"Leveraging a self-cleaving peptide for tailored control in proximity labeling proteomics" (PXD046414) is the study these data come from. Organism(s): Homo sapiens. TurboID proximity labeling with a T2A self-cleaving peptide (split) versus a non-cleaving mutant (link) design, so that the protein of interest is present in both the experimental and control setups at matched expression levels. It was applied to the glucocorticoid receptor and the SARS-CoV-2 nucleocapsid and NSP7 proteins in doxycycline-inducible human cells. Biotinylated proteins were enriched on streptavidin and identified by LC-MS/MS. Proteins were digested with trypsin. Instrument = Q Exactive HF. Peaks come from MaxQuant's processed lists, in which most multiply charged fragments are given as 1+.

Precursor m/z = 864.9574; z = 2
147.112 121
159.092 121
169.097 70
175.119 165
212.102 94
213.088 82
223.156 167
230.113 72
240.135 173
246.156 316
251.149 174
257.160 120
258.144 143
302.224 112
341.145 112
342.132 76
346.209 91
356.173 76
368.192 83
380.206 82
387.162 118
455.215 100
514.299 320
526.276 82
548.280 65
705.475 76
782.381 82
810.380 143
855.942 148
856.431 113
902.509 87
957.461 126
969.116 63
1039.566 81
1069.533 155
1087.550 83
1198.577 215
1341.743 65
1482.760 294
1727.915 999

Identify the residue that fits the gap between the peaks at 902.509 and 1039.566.
The gap is 137.057, which matches histidine (H), residue mass 137.059.

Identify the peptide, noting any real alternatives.
QTELFAHFIQPAAQK (99%)

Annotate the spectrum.
y1 = 147.112, y3 = 346.209, y5 = 514.299, y8 = 902.509, y9 = 1039.566, b2 = 230.113, b9 = 1087.550, y2-H2O = 257.160, y2-NH3 = 258.144, y13-NH3 = 1482.760, b2-H2O = 212.102, b2-NH3 = 213.088, b3-H2O = 341.145, b3-NH3 = 342.132, b4-NH3 = 455.215, b7-NH3 = 810.380, b10-NH3 = 1198.577, p-H2O++ = 855.942, internal-PA = 169.097, internal-PAA = 240.135, internal-FAH = 356.173, internal-QPAA = 368.192, internal-HFIQ = 526.276

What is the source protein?
SWI/SNF-related matrix-associated actin-dependent regulator of chromatin subfamily A member 5 (SMARCA5, O60264), residues 98 to 112.